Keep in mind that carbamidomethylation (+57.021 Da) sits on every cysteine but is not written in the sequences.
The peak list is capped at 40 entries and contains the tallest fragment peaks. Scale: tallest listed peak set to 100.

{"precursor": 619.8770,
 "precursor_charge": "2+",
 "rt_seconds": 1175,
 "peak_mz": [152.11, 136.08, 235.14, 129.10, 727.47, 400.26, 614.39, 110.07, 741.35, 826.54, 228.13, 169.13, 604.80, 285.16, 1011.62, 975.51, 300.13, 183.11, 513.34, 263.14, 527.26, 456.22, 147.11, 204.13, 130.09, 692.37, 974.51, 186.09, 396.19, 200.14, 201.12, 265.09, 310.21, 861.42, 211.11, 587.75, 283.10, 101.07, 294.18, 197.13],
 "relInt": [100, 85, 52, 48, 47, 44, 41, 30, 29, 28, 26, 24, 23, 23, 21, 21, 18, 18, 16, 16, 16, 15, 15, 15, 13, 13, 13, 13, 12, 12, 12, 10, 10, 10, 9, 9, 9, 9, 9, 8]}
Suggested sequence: INGQVITIK[Crotonyl]GK
Reliability: very strong, 99%
PTMs: crotonylation on K9
Calculated mass: 1237.7394 Da
Mass error: +0.0 ppm
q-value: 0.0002
Protein: Large ribosomal subunit protein uL6 (rplF, P0AG57)
Protein positions: 19-29
Organism: Escherichia coli
Observed mass: 1237.739 Da
Order not fixed by the main ion series: I1-N2
Assignments:
y1 147.11
y2 204.13
y3 400.26
y4 513.34
y5 614.39
y6 727.47
y7 826.54
y9 1011.62
b2 228.13
b3 285.16
y1-H2O 129.10
y1-NH3 130.09
b2-NH3 211.11
b4-NH3 396.19
a2 200.14
int NGQ 300.13
imm. Q 101.07

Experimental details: Material from Escherichia coli was analysed. Sample conditions: material: whole-cell protein; genotype: wild type; extract: crotonyl-lysine peptide enrichment. Proteins were digested with trypsin. Fragmentation was carried out by HCD, with Q Exactive as the instrument.